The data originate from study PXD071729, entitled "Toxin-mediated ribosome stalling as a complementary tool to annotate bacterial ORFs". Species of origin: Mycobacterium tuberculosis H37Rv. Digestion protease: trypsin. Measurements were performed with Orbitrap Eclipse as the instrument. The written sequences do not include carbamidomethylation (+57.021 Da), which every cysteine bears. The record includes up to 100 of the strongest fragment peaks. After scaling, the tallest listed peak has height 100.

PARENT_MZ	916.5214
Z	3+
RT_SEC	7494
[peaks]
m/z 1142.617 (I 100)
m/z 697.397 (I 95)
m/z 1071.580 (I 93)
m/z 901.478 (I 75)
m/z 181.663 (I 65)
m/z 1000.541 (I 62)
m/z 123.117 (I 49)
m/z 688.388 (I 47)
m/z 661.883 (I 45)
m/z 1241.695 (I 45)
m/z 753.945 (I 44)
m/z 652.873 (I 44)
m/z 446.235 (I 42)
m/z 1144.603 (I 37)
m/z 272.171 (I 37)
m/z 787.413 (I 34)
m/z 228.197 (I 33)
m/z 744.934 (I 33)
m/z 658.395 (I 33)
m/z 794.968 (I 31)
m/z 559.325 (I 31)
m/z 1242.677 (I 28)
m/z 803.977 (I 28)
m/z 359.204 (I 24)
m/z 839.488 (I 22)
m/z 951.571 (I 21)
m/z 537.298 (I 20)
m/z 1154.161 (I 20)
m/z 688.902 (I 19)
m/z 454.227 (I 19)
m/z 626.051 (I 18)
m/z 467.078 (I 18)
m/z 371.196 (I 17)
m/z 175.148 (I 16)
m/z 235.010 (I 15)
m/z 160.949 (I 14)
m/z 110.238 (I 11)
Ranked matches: {"QGSAVLIRPLTADALVAAVNEVLSSPR": "strong"}
Molecular formula: C120H207N35O38 | Mass error: +3.0 ppm | Explained intensity: 65% | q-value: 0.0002 | Protein: Possible alanine rich transferase (Rv2739c, O33282) | Location: 332-358 | Organism: Mycobacterium tuberculosis | Residues the ladder does not order: Q1-D13, N20-E21, P26-R27
Marked peaks: 272.171: y2; 359.204: y3; 371.196: ADAL internal; 446.235: y4; 559.325: y5; 652.873: b13-H2O^2; 658.395: y6; 661.883: b13^2; 688.388: b14-H2O^2; 697.397: b14^2; 744.934: b15-H2O^2; 753.945: b15^2; 794.968: b16-NH3^2; 901.478: y8; 1000.541: y9; 1071.580: y10; 1142.617: y11; 1241.695: y12